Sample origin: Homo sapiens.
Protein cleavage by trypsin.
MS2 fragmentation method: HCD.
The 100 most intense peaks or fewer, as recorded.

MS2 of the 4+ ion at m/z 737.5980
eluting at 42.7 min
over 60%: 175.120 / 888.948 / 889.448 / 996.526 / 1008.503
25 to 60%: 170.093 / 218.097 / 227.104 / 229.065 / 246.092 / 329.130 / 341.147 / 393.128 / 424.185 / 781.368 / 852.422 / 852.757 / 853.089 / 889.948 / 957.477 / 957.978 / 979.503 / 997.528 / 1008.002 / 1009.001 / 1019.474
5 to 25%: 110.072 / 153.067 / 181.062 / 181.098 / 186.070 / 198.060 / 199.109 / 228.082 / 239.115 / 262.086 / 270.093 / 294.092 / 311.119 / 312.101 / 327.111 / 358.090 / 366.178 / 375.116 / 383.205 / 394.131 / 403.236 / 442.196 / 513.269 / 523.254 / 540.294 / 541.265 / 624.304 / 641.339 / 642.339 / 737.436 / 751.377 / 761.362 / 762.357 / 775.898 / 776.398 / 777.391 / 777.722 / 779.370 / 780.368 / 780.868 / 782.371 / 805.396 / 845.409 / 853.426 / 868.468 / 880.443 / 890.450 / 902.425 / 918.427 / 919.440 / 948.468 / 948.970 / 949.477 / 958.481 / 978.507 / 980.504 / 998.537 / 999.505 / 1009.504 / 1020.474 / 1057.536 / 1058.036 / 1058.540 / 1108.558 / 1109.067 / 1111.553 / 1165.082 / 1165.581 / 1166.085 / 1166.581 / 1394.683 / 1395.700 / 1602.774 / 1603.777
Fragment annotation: 175.120 y1 +R, 403.236 y3 +LD, 540.294 y4 +H, 641.339 y5 +T, 868.468 y8 +GGI, 996.526 y9 +Q, 1111.553 y10 +D, 1394.683 y12 +PW, 775.898 y13^2+ +R, 888.948 y15^2+ +PE, 957.477 y16^2+ +H, 1008.002 y17^2+ +T, 1057.536 y18^2+ +V, 1165.082 y20^2+ +NT, 852.422 y22^3+ +PE, 246.092 b2 +NM, 393.128 b3 +M[Oxidation], 979.503 y9-NH3, 948.468 y16-H2O^2+, 228.082 b2-H2O, 229.065 b2-NH3, 329.130 b3-CH4SO, 375.116 b3-H2O, 218.097 a2, 199.109 internal PE-CO, 227.104 internal PE, 239.115 internal TH, 341.147 internal PEN, 366.178 internal HLD, 383.205 internal PER, 442.196 internal PENT, 541.265 internal PENTV, 781.368 internal PERPWD, 110.072 H immonium, 394.131 b3 M+1, 642.339 y5 M+1, 776.398 y13^2+ M+1, 782.371 internal PERPWD M+1, 852.757 y22^3+ M+1, 853.089 y22^3+ M+2, 853.426 y22^3+ M+3, 889.448 y15^2+ M+1, 889.948 y15^2+ M+2, 890.450 y15^2+ M+3, 948.970 y16-H2O^2+ M+1, 949.477 y16-H2O^2+ M+2, 957.978 y16^2+ M+1, 958.481 y16^2+ M+2, 980.504 y9-NH3 M+1, 997.528 y9 M+1, 998.537 y9 M+2, 1008.503 y17^2+ M+1, 1009.001 y17^2+ M+2, 1009.504 y17^2+ M+3, 1058.036 y18^2+ M+1, 1058.540 y18^2+ M+2, 1165.581 y20^2+ M+1, 1166.085 y20^2+ M+2, 1166.581 y20^2+ M+3
Possible identities:
- NMM[Oxidation]PENTVTHPERPWDQGGITHLDR | almost certain, 98%
Modified residues: oxidation on M3
Formula: C124H191N39O41S2
Precursor error: +4.3 ppm
Intensity explained: 72%